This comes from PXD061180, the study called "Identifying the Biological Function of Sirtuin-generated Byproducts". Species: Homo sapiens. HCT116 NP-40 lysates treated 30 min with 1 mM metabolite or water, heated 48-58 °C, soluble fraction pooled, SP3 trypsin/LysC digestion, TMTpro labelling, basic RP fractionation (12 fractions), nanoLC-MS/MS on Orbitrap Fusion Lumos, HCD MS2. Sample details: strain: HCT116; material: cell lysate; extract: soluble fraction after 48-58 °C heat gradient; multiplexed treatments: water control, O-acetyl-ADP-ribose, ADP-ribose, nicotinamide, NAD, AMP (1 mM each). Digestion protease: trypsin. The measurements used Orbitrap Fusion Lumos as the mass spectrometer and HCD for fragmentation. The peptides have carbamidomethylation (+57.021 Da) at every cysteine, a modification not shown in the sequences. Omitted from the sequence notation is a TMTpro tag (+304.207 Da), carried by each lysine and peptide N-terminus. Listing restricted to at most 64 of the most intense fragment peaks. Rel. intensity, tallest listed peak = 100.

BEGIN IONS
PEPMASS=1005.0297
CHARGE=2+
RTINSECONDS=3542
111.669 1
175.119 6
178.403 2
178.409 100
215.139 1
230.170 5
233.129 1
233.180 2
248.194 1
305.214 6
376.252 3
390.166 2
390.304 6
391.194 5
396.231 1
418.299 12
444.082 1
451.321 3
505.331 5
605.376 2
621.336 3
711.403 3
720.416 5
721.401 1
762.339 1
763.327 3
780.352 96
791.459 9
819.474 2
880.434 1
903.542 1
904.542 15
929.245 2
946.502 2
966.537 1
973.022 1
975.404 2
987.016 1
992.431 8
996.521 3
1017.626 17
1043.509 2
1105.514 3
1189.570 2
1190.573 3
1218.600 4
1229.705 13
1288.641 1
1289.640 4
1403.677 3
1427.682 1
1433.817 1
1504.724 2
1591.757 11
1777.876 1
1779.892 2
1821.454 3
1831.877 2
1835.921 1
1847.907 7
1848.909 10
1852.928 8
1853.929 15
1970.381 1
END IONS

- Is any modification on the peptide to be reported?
  Negative.

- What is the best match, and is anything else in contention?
  - ISTNALLPDPYESER [0.99]

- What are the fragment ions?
  175.119 (y1), 305.214 (intact tag), 390.166 (int(PYE)), 390.304 (a1), 391.194 (y3), 418.299 (b1), 505.331 (b2), 720.416 (b4), 762.339 (y6-H2O), 763.327 (y6-NH3), 780.352 (y6), 791.459 (b5), 904.542 (b6), 975.404 (y8-NH3), 992.431 (y8), 996.521 (parent-NH3^2), 1017.626 (b7), 1105.514 (y9), 1218.600 (y10), 1229.705 (b9), 1289.640 (y11), 1403.677 (y12), 1504.724 (y13), 1591.757 (y14)

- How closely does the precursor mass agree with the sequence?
  The deviation from the calculated m/z of 1005.0292 is +0.5 ppm.

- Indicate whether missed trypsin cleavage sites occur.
  No.

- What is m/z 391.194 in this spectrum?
  At m/z 391.194: y3, corresponding to the last 3 residues (SER), charge 1+.